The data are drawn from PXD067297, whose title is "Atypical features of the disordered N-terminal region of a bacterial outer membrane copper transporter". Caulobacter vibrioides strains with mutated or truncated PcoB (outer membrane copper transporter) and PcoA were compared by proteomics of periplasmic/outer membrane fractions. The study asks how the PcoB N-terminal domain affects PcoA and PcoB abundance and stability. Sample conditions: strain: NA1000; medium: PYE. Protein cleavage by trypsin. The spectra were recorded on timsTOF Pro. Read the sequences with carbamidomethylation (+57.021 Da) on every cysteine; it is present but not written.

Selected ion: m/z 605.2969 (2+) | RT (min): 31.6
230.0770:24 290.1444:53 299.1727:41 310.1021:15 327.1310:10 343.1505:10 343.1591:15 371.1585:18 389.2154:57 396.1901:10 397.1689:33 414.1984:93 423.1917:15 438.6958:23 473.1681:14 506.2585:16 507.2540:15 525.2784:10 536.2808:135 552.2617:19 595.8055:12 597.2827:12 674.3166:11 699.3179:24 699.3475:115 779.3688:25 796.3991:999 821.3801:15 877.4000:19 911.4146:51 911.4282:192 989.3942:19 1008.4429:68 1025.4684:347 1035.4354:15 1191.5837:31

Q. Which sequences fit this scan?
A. ALNDPYFVDR
Probability correct: 0.99

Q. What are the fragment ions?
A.
internal-ND	230.08
y(2)	290.14
b(3)	299.17
internal-NDP	327.13
internal-LND	343.16
y(3)	389.22
b(4)-H2O	396.19
b(4)-NH3	397.17
b(4)	414.20
y(4)	536.28
b(6)	674.32
y(5)	699.35
y(6)-NH3	779.37
y(6)	796.40
b(7)	821.38
y(7)	911.43
y(8)-NH3	1008.44
y(8)	1025.47

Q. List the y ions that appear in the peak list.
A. y2, y3, y4, y5, y6, y7 and y8.

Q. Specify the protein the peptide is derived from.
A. Citrate synthase (CCNA_01983, A0A0H3C985), residues 345 to 354.